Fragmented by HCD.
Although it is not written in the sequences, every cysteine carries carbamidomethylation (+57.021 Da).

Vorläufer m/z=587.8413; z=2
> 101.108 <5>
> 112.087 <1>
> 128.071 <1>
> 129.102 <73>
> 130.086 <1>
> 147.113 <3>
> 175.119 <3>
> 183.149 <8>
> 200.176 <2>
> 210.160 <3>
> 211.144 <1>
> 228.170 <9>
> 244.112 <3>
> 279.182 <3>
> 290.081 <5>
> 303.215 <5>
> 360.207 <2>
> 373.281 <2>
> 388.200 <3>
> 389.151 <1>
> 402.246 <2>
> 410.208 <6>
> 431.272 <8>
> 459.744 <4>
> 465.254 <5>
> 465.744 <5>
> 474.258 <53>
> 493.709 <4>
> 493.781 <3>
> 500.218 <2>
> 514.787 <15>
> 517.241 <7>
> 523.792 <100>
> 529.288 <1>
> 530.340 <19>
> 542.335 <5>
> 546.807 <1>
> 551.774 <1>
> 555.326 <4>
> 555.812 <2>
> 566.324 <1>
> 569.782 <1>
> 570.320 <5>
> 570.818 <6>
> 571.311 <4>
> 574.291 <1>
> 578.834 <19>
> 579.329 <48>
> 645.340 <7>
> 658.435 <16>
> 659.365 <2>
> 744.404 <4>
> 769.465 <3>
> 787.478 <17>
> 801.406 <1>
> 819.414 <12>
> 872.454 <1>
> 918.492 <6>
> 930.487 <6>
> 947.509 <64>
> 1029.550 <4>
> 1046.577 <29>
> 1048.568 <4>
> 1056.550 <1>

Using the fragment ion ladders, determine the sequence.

A neutral mass of 1173.668 Da follows from the precursor at m/z 587.8413 with charge 2+.

y series | from C-terminus | start H2O + H+ (19.018):
y1 147.113: +128.095 = K
y2 303.215: +156.102 = R
y3 431.272: +128.057 = Q
y4 530.340: +99.068 = V
y5 658.435: +128.095 = K
y6 787.478: +129.043 = E
y7 947.509: +160.031 = C(+57.02)
y8 1046.577: +99.068 = V
What remains between the final y ion and the whole peptide (MH+)? 128.10 = K

Start at 1.007 (a proton) and follow the b series from the N-terminus:
b2 228.170: +227.163 = possibly K + V (order not shown)
b3 388.200: +160.030 = C(+57.02)
b4 517.241: +129.041 = E
b5 645.340: +128.099 = K
b6 744.404: +99.064 = V
How far from the last b ion to MH+ minus water? 412.26 = an open gap

The spectrum is assigned to KVCEKVQRK, calculated mass 1173.665 Da.

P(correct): 0.99
Annotation: a1 = 101.108, imm R-17 = 112.087, y1-18 = 129.102, y1-17 = 130.086, y1 = 147.113, a2 = 200.176, b2-18 = 210.160, b2-17 = 211.144, b2 = 228.170, int(CE) = 290.081, y2 = 303.215, a3 = 360.207, b3 = 388.200, int(VCE) = 389.151, y3 = 431.272, y7-18^2 = 465.254, y7-17^2 = 465.744, y7^2 = 474.258, b4-17 = 500.218, b8^2 = 514.787, b4 = 517.241, y8^2 = 523.792, y4 = 530.340, parent-18^2 = 578.834, parent-17^2 = 579.329, b5 = 645.340, y5 = 658.435, b6 = 744.404, y6-18 = 769.465, y6 = 787.478, y7-17 = 930.487, y7 = 947.509, y8-17 = 1029.550, y8 = 1046.577